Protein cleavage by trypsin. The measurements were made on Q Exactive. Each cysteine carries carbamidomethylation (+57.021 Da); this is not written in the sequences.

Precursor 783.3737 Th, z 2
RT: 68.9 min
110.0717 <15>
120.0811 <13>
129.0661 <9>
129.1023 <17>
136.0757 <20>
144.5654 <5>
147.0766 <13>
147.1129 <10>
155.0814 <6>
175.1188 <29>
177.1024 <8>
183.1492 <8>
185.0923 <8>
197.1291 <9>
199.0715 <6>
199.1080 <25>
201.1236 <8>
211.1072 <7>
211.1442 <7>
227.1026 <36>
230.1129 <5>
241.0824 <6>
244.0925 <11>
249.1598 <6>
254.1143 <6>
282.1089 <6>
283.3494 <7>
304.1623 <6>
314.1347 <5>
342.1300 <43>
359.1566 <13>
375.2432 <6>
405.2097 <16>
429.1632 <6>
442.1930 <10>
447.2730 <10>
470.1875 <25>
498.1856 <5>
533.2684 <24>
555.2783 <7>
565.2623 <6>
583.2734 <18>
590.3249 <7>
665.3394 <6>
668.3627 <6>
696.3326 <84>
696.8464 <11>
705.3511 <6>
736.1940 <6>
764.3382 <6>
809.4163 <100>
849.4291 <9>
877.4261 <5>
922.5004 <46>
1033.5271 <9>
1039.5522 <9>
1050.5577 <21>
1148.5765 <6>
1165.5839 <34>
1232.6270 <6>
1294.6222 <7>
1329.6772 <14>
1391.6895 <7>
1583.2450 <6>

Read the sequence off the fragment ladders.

The 2+ precursor ion, m/z 783.3737, has neutral mass 1564.733 Da.

The y series is read from the C-terminus and starts from water plus a proton (19.018):
y1 175.1188: +156.1010 = R
y2 304.1623: +129.0435 = E
y3 405.2097: +101.0474 = T
y4 533.2684: +128.0587 = Q
y5 696.3326: +163.0642 = Y
y6 809.4163: +113.0837 = L/I
y7 922.5004: +113.0841 = L/I
y8 1050.5577: +128.0573 = Q
y9 1165.5839: +115.0262 = D
y10 1294.6222: +129.0383 = E
y11 1391.6895: +97.0673 = P
Subtracting the last y ion from MH+: 174.05 = perhaps S + S

Sequence with mass gaps: (174.05 Da)PEDQLLYQTER. I and L are not distinguished.

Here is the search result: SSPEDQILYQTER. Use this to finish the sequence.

174.05 = SS (calculated 174.064)
Total: 1564.737 Da calculated, 1564.733 Da from the precursor.

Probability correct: 99%
Identified fragments: imm. Y = 136.0757, a2 = 147.0766, y1 = 175.1188, internal-SP = 185.0923, internal-PE-CO = 199.1080, internal-PE = 227.1026, internal-QT = 230.1129, internal-DQ = 244.0925, b3-H2O = 254.1143, y2 = 304.1623, internal-SPE = 314.1347, internal-PED = 342.1300, internal-QTE = 359.1566, y3 = 405.2097, internal-SPED = 429.1632, internal-PEDQ = 470.1875, b5-H2O = 498.1856, y4 = 533.2684, internal-PEDQI = 583.2734, y5 = 696.3326, y6 = 809.4163, y7 = 922.5004, y8-NH3 = 1033.5271, y8 = 1050.5577, y9 = 1165.5839, y10 = 1294.6222, y11 = 1391.6895
Likely co-fragmented peptide: DTTEQPLVHPGSAAAAVDSASAVR/3 at m/z 784.06, with y6 = 590.3249, y7 = 705.3511, y14 = 1232.6270, y15 = 1329.6772